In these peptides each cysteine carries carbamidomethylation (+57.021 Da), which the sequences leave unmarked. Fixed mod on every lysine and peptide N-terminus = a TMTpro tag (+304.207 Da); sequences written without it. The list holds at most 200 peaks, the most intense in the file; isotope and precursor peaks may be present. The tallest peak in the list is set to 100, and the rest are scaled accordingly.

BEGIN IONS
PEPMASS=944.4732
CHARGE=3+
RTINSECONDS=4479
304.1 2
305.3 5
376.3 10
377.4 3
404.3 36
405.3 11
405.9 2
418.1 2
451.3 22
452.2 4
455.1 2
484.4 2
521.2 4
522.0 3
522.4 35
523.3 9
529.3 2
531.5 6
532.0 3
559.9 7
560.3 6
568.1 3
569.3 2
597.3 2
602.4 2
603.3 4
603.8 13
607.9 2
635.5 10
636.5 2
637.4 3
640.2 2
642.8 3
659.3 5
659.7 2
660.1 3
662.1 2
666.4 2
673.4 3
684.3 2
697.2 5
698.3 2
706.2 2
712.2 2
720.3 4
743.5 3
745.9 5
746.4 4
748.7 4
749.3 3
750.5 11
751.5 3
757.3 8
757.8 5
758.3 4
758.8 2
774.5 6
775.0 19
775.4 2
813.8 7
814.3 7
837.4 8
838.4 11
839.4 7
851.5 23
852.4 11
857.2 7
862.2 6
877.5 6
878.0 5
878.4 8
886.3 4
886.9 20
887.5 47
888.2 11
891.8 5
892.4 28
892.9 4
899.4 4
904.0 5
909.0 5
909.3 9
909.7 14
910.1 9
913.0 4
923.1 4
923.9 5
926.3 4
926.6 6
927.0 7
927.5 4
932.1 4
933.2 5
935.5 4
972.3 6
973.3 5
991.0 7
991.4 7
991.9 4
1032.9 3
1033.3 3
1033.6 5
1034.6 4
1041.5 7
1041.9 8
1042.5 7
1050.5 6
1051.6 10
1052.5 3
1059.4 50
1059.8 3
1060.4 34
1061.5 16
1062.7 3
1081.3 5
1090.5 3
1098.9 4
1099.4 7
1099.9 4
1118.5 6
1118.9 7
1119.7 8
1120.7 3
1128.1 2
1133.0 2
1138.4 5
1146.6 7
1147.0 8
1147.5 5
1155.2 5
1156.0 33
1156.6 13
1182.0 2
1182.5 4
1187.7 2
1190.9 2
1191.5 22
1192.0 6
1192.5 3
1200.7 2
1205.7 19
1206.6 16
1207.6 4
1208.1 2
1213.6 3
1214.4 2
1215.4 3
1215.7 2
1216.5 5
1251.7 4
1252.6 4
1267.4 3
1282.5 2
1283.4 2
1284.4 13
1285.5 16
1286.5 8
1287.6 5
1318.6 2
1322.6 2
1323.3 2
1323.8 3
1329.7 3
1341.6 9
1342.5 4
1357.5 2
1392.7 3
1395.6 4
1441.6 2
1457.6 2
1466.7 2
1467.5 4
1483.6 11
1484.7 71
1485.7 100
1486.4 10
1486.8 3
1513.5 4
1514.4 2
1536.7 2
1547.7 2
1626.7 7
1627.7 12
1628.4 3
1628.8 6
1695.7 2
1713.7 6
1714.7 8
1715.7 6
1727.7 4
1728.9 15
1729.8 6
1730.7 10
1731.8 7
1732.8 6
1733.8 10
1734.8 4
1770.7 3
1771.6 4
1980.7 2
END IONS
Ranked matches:
1. NYDCDSPGAGDGISGPITDIAK (99%)
Mods: only the fixed ones
Monoisotopic mass: 2830.3940 Da
Precursor mass error: +1.3 ppm
Explained intensity: 29%
Bonds covered: 15 of 21
Protein match: 5'-nucleotidase (KY5_3801c, A0A291QAT5)
Organism: Streptomyces formicae
What each peak is:
451.3	y1
522.4	y2
635.5	y3
750.5	y4
851.5	y5
1205.7	y9
603.8	y9++
745.9	y12++
774.5	y13++
838.4	y15++
886.9	y16++
697.2	b3
972.3	b5
1059.4	b6
1156.6	b7
1284.4	b9
1341.6	b10
1513.5	b12
1626.7	b13
1713.7	b14
1770.7	b15
1041.9	b18++
1156.0	b20++
1191.5	b21++
1695.7	b14-H2O
1147.0	b20-H2O++ or b20-NH3++
452.2	y1 isotope
523.3	y2 isotope
636.5	y3 isotope
698.3	b3 isotope
751.5	y4 isotope
852.4	y5 isotope
1206.6	y9 isotope
1342.5	b10 isotope
1514.4	b12 isotope
1714.7	b14 isotope
1771.6	b15 isotope

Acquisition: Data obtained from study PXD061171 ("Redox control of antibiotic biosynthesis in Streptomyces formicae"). The sample was obtained from Streptomyces formicae. Sample conditions: material: whole-cell biomass; medium: SFM agar; time: 5 days growth. For digestion, trypsin was used. Note that the data were acquired on Orbitrap Eclipse with CID fragmentation. Low-resolution MS/MS; allow 0.5 m/z on fragment masses.